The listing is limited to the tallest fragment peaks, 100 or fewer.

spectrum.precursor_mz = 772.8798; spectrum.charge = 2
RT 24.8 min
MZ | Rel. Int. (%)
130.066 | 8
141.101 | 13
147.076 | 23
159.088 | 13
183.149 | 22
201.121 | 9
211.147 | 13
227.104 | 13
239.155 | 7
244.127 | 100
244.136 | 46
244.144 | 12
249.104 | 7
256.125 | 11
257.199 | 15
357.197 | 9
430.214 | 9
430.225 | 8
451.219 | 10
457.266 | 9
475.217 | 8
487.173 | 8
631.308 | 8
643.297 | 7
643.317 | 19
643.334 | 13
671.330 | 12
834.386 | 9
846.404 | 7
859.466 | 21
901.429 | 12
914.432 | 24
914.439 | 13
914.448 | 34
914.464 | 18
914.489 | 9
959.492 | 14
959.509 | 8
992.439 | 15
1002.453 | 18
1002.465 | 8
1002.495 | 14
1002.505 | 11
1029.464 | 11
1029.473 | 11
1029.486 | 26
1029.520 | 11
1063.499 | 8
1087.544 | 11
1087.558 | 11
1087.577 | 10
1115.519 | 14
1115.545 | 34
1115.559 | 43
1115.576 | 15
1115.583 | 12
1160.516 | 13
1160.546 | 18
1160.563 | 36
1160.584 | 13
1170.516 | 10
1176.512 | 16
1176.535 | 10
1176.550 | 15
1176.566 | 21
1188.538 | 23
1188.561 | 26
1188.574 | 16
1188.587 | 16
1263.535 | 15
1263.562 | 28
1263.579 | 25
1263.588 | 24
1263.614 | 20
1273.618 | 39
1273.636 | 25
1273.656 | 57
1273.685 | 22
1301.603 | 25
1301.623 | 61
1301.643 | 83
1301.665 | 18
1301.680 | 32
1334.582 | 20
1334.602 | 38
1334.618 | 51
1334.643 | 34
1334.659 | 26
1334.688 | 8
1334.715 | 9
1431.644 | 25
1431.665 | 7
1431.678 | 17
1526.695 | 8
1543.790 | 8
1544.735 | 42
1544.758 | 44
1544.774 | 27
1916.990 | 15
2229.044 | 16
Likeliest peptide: LPASFDAREQWPQ (confident)
Formula: C70H101N19O21
Calculated monoisotopic mass: 1543.7419 Da
Share of listed intensity explained: 26%
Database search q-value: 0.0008
Protein: Cathepsin B (CTSB, P07858)
Protein's organism: Homo sapiens
Neutral mass: 1543.745 Da
Order not fixed by the main ion series: A7-Q10
Ions assigned:
147.076,y1
244.127,y2
430.214,y3
914.448,y7
1029.473,y8
1176.550,y9
1263.579,y10
1334.618,y11
1431.665,y12
211.147,b2
631.308,b6
1115.545,b10
1301.623,b11
227.104,y2-NH3
183.149,a2
1087.558,a10
1273.636,a11
1544.758,parent
256.125,int(PAS)

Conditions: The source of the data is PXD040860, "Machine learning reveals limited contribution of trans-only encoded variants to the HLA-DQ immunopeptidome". The sample under study is from Homo sapiens. The sample: run type: fraction series; strain: IHW09100; material: HLA-homozygous B lymphoblastoid cells; medium: RPMI with 15% fetal bovine serum and sodium pyruvate; extract: HLA-DQ-bound peptides (SPVL3 antibody affinity eluate); fraction: RP-HPLC fraction 21. Undigested sample; no protease applied. Spectrometer: TripleTOF 5600.